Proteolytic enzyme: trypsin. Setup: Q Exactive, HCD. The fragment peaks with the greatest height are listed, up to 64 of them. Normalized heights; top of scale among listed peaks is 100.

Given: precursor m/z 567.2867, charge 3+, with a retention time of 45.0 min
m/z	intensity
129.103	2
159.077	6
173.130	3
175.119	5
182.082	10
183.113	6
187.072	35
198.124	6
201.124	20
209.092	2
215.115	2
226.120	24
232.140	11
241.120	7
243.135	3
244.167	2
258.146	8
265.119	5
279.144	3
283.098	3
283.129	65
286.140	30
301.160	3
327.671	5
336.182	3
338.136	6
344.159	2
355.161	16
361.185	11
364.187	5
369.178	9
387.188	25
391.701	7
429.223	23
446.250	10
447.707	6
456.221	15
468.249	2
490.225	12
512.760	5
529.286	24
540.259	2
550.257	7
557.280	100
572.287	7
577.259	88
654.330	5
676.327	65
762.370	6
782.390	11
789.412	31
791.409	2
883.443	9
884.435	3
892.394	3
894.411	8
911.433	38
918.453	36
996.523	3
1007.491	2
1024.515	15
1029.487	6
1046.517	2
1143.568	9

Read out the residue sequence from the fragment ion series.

Precursor neutral mass is 1698.838 Da (m/z 567.2867, charge state 3+).

Reading the y ions from the C-terminus, with water plus a proton (19.018) as the start:
y1 175.119: +156.101 = R
y2 232.140: +57.021 = G
y3 361.185: +129.045 = E
y4 490.225: +129.040 = E
y5 577.259: +87.034 = S
y6 676.327: +99.068 = V
y7 789.412: +113.085 = L/I
y8 918.453: +129.041 = E
y9 1046.517: +128.064 = Q
y10 1143.568: +97.051 = P
Interval from the last y ion to the full peptide (MH+): 556.28 = a gap (residues unknown)

b ions, from the N-terminus, starting at a proton (1.007):
b 301.160: +300.153 = a gap (residues unknown)
b 429.223: +128.063 = Q
b 557.280: +128.057 = Q
b 654.330: +97.050 = P
b 782.390: +128.060 = Q
b 911.433: +129.043 = E
b 1024.515: +113.082 = L/I

Partial sequence: <300.153>QQPQELVSEEGR. Any L could be I.

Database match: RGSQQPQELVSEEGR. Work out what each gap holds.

300.153 = RGS (calculated 300.155)
Total: 1698.829 Da calculated, 1698.838 Da from the precursor.

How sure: near certain, 99%
Fragment annotation: 159.077 -> int EG-CO | 175.119 -> y1+ | 187.072 -> int EG | 198.124 -> int QP-CO | 215.115 -> b4++ | 226.120 -> int QP | 232.140 -> y2+ | 243.135 -> int EL | 279.144 -> b5++ | 301.160 -> b3+ | 327.671 -> b6++ | 344.159 -> y3-NH3+ | 355.161 -> int PQE | 361.185 -> y3+ | 391.701 -> b7++ | 429.223 -> b4+ | 447.707 -> b8-NH3++ | 456.221 -> b8++ | 468.249 -> int PQEL | 490.225 -> y4+ | 512.760 -> b9++ | 529.286 -> a5+ | 540.259 -> b5-NH3+ | 557.280 -> b5+ | 572.287 -> y10++ | 577.259 -> y5+ | 654.330 -> b6+ | 676.327 -> y6+ | 782.390 -> b7+ | 789.412 -> y7+ | 883.443 -> a8+ | 894.411 -> b8-NH3+ | 911.433 -> b8+ | 918.453 -> y8+ | 996.523 -> a9+ | 1007.491 -> b9-NH3+ | 1024.515 -> b9+ | 1029.487 -> y9-NH3+ | 1046.517 -> y9+ | 1143.568 -> y10+